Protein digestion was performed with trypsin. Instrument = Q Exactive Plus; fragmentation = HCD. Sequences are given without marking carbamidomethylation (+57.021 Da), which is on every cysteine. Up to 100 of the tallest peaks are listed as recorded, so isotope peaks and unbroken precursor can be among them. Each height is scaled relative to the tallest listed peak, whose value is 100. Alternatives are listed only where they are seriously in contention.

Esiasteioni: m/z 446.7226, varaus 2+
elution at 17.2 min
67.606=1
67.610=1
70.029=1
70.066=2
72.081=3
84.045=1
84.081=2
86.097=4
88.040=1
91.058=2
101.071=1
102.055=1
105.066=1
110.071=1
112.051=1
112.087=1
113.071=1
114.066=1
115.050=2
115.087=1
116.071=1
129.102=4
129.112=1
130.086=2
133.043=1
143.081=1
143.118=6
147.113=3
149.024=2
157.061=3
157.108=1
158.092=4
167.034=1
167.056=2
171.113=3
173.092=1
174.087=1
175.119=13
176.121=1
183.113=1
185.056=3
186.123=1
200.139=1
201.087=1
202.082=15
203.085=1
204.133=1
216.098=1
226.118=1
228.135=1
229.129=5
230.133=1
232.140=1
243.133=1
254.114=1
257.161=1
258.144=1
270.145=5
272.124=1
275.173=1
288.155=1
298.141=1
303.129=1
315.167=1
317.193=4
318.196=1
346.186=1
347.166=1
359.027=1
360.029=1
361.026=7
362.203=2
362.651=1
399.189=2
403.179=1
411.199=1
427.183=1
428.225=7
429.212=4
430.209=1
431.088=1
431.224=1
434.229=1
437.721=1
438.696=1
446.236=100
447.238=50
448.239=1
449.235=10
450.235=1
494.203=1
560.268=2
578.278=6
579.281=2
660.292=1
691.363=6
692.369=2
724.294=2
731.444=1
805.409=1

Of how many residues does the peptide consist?
8 residues in total.

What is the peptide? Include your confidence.
SNLESSQK
Assignment confidence: 0.99

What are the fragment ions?
- b2, 202.082
- y4, 449.235
- y5, 578.278
- y6, 691.363
- immonium L/I, 86.097
- y1-18, 129.102
- b2-17, 185.056
- y1, 147.113
- y5 iso1, 579.281
- immonium K-17, 84.081
- y6 iso1, 692.369
- y3, 362.203
- y1-17, 130.086
- y5-18, 560.268
- a2, 174.087
- y2-17, 258.144
- immonium Q, 101.071
- y4 iso1, 450.235
- immonium E, 102.055
- b3, 315.167
- y2, 275.173
- immonium E-18, 84.045
- b3-17, 298.141
- y2-18, 257.161
- b2 iso1, 203.085
- y6^2, 346.186
- int. SSQ, 303.129
- y7, 805.409
- b4-17, 427.183
- y4-18, 431.224
- precursor-18^2, 437.721